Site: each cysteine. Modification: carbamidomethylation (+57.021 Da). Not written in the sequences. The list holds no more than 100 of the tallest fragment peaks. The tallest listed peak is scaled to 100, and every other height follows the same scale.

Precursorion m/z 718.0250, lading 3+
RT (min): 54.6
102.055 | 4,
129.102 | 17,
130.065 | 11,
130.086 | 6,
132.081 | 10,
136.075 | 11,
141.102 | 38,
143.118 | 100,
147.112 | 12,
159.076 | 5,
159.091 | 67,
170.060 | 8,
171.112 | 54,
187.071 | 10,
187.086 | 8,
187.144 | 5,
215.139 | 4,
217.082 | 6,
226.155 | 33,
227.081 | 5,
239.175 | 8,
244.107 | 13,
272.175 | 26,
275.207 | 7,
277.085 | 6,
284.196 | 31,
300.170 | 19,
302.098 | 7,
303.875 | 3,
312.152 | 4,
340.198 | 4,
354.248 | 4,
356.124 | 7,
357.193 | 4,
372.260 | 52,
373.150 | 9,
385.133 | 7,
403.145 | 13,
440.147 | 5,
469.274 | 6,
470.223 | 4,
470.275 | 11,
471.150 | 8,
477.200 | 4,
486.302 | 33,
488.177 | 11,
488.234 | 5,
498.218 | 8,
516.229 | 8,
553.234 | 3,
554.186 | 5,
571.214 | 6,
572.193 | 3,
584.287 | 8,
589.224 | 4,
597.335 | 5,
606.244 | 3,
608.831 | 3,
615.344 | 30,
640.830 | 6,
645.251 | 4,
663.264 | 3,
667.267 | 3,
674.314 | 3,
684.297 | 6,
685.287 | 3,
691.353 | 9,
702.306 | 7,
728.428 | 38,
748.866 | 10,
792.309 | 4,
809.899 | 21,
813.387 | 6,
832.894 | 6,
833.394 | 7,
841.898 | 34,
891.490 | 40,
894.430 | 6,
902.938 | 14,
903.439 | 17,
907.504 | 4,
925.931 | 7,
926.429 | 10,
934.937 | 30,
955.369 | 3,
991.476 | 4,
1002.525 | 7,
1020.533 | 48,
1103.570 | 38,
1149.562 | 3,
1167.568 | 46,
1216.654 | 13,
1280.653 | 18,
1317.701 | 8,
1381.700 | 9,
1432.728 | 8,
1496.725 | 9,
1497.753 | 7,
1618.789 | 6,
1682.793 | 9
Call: GIIWGEDTLM(+15.99)EYLENPKK
Reliability: confident, 99%
Theoretical neutral mass: 2151.0558 Da | Precursor error: -1.2 ppm | Intensity explained: 84% | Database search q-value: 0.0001 | Source protein: Cytochrome c (CYCS, P99999) | Organism: Homo sapiens | Stretches of unproven order: G1-I2
Peak annotations:
102.055,E immonium
129.102,y1-H2O
130.086,y1-NH3
136.075,Y immonium
143.118,a2
147.112,y1
159.076,GE-CO internal
159.091,W immonium
171.112,b2
187.071,GE internal
187.144,TL-CO internal
215.139,TL internal
217.082,DT internal
226.155,PK internal
244.107,WG internal
272.175,IW-CO internal
275.207,y2
277.085,M(+15.99)E internal
284.196,b3
300.170,IW internal
302.098,GED internal
340.198,NPK internal
354.248,y3-H2O
357.193,IWG internal
372.260,y3
373.150,WGE internal
403.145,GEDT internal
440.147,M(+15.99)EY internal
469.274,y4-NH3
470.275,b4
477.200,DTLM(+15.99) internal
486.302,y4
488.177,WGED internal
553.234,LM(+15.99)EY internal
584.287,y9^2+
597.335,y5-H2O
608.831,y10-CH4SO^2+
615.344,y5
640.830,y10^2+
691.353,y11^2+
728.428,y6
748.866,y12^2+
809.899,y14-CH4SO^2+
813.387,y13^2+
832.894,y14-H2O^2+
833.394,y14-H2O^2+ isotope
841.898,y14^2+
891.490,y7
902.938,y15-CH4SO^2+
903.439,y15-CH4SO^2+ isotope
925.931,y15-H2O^2+
926.429,y15-NH3^2+
934.937,y15^2+
991.476,y16^2+
1002.525,y8-H2O
1020.533,y8
1103.570,y9-CH4SO
1149.562,y9-H2O
1167.568,y9
1216.654,y10-CH4SO
1280.653,y10
1317.701,y11-CH4SO
1381.700,y11
1432.728,y12-CH4SO
1496.725,y12
1618.789,y14-CH4SO
1682.793,y14

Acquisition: The biological source of the sample is Homo sapiens. Sample details: material: right atrium biopsy; clinical group: mitral valve regurgitation; fraction: 12. The digestion used trypsin. Acquisition: HCD on Q Exactive.